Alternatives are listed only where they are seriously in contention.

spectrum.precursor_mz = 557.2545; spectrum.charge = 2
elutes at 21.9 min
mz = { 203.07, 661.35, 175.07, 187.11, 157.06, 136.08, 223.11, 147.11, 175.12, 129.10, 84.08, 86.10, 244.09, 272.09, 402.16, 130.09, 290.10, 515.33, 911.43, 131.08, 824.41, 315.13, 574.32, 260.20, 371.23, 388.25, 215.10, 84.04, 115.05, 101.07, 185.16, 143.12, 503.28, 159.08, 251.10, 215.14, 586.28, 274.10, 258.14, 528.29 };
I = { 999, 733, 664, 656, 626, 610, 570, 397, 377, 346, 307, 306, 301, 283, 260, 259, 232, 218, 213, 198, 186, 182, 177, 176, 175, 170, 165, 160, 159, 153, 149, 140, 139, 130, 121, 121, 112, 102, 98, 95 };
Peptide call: SDSYSADQIK (99%)
Chemical formula: C46H72N12O20; Calculated mass: 1112.4986 Da; Order taken from the database: S1-D2
Fragment annotation: 203.07 [b2] | 661.35 [y6] | 175.07 [a2] | 136.08 [imm. Y] | 223.11 [internal SY-CO] | 147.11 [y1] | 129.10 [y1-H2O] | 84.08 [imm. K-NH3] | 86.10 [imm. L/I] | 244.09 [internal DQ] | 272.09 [b3-H2O] | 402.16 [internal SADQ] | 130.09 [y1-NH3] | 290.10 [b3] | 911.43 [y8] | 131.08 [internal SA-CO] | 824.41 [y7] | 315.13 [internal ADQ] | 574.32 [y5] | 260.20 [y2] | 371.23 [y3-NH3] | 388.25 [y3] | 84.04 [imm. Q-NH3] | 101.07 [imm. Q] | 503.28 [y4] | 159.08 [internal SA] | 251.10 [internal SY] | 274.10 [internal SAD]

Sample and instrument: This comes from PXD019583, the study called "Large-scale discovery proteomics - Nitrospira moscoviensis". Species sampled: Nitrospira moscoviensis. The sample: run type: fraction series; strain: M-1; genome: NZ_CP011801.1; material: cells; medium: NOB mineral salts medium with nitrite; setting: membrane bioreactor, steady state; extract: soluble protein fraction, high pH reversed-phase fractionated; fraction: high pH fraction 1. Proteolytic enzyme: trypsin. For these measurements the instrument was Q Exactive.